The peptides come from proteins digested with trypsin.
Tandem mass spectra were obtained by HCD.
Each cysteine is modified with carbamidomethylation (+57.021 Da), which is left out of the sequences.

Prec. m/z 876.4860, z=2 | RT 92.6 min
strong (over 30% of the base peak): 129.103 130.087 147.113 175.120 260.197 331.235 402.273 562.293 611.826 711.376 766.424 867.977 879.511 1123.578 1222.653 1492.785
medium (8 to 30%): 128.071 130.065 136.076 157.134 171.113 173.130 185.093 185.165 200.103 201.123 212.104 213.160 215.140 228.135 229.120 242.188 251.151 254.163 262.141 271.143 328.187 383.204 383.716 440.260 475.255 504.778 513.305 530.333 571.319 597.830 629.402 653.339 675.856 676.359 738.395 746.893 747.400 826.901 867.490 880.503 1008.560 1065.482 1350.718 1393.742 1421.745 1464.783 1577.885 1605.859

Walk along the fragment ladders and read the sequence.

Precursor m/z 876.4860 at 2+ works out to 1750.957 Da neutral mass.

With water plus a proton (19.018) as the starting point, the y ladder from the C-terminus reads:
y1 147.113: +128.095 = K
y2 260.197: +113.084 = L/I
y3 331.235: +71.038 = A
y4 402.273: +71.038 = A
y5 530.333: +128.060 = Q
y6 629.402: +99.069 = V
Remainder from the last y ion to MH+: 1122.56 = unidentified residues

The b series is read from the N-terminus and starts from a proton (1.007):
b2 254.163: +253.156 = a gap, perhaps P + R
b3 383.204: +129.041 = E
b(n) 653.339: +270.135 = a gap, perhaps N + R
b(n) 766.424: +113.085 = L/I
b(n) 879.511: +113.087 = L/I
b(n) 1008.560: +129.049 = E
b(n) 1123.578: +115.018 = D
b(n) 1222.653: +99.075 = V
b(n) 1350.718: +128.065 = Q
b(n) 1421.745: +71.027 = A
b(n) 1492.785: +71.040 = A
b(n) 1605.859: +113.074 = L/I
MH+ less water exceeds the last b ion by 128.10, corresponding to K

Reading, N- to C-terminus: [gap 253.156]E[gap 270.135]LLEDVQAALK (unresolved stretches are given as masses). Read L as L or I.

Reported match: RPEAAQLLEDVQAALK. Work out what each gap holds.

253.156 = RP (calculated 253.154)
270.135 = AAQ (calculated 270.133)
Whole peptide: calculated 1750.958 Da, measured 1750.957.

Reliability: firm, 99%
Annotation:
y1-H2O 129.103
y1-NH3 130.087
y1 147.113
int(AQ) 200.103
int(VQ) 228.135
y2-H2O 242.188
b2 254.163
y2 260.197
int(AAQ) 271.143
y3 331.235
b3 383.204
y4 402.273
b8^2+ 440.260
b9^2+ 504.778
y5-NH3 513.305
y5 530.333
b10^2+ 562.293
b11^2+ 611.826
y6 629.402
b6 653.339
b12^2+ 675.856
b12^2+ isotope 676.359
b13^2+ 711.376
b14^2+ 746.893
b14^2+ isotope 747.400
b7 766.424
precursor-H2O^2+ 867.490
precursor-NH3^2+ 867.977
b8 879.511
b9 1008.560
b10 1123.578
b11 1222.653
b12 1350.718
a13 1393.742
b13 1421.745
a14 1464.783
b14 1492.785
b15 1605.859